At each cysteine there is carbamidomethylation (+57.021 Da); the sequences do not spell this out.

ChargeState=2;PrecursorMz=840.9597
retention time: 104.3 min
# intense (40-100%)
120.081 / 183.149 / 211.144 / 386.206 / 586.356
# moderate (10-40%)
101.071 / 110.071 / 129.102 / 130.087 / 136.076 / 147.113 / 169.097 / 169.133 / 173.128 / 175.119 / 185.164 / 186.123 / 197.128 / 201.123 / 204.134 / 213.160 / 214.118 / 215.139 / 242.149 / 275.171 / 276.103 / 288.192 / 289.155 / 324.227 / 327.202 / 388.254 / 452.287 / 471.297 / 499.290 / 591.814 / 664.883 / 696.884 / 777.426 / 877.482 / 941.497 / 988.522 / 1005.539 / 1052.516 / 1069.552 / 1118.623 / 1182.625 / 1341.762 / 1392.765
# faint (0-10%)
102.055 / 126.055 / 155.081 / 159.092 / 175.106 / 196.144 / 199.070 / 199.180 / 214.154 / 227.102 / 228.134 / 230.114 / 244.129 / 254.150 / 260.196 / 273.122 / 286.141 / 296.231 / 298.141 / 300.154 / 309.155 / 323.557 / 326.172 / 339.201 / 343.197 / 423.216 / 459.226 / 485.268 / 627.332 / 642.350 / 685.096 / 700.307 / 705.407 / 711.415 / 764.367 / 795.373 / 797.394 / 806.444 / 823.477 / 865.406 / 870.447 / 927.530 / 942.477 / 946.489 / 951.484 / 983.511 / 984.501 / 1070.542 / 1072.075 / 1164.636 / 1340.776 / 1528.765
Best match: [+27.9949]-LFPLIQAM[+15.9949]HPTLAGK
Chance of being right: 0.90
Modifications: formylation on the N-terminus and oxidation on M8
Formula: C78H125N19O20S
Theoretical neutral mass: 1679.9069 Da
Bond coverage: 11 of 14
Neutral mass: 1679.905 Da
Labelled peaks:
mz,ion
147.113,y1
204.134,y2
275.171,y3
388.254,y4
586.356,y6
870.447,y8
941.497,y9
1069.552,y10
1182.625,y11
591.814,y11²⁺
1392.765,y13
696.884,y13²⁺
289.155,b2
386.206,b3
499.290,b4
129.102,y1-H2O
130.087,y1-NH3
186.123,y2-H2O
471.297,y5-H2O
705.407,y7-H2O
877.482,y9-CH4SO
1005.539,y10-CH4SO
1052.516,y10-NH3
1118.623,y11-CH4SO
664.883,y13-CH4SO²⁺
242.149,internal-LAG
324.227,internal-PLI
343.197,internal-TLAG
452.287,internal-PLIQ
101.071,imm Q
110.071,imm H
120.081,imm F

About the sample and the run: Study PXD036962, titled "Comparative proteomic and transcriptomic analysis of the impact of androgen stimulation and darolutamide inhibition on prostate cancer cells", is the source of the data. Species of origin: Homo sapiens. Recorded for this sample: strain: VCaP; material: prostate cancer cell line. Digestion: trypsin. Which instrument and fragmentation? Q Exactive Plus and HCD.